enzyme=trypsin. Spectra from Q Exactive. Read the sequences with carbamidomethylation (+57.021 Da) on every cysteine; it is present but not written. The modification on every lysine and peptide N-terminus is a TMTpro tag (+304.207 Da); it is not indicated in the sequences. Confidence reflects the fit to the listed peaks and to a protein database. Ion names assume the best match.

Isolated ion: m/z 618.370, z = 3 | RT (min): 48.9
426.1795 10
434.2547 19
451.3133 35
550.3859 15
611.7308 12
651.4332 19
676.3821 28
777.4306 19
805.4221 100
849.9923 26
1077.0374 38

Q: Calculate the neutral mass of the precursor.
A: 1852.088 Da; that is (m/z − 1.00728) times 3.

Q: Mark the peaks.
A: 434.2547 [b1+] | 451.3133 [y1+] | 550.3859 [y2+] | 651.4332 [y3+] | 676.3821 [b3+] | 777.4306 [a4+] | 805.4221 [b4+]

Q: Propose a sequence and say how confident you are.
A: ELEELRQTVK, probability 99%

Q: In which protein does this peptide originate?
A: Nuclear mitotic apparatus protein 1 (NUMA1, Q14980), residues 1079 to 1088.

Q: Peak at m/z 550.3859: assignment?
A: That peak, m/z 550.3859, is y2+: the last 2 residues (VK), charge 1+.

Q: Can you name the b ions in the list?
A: b1, b3 and b4.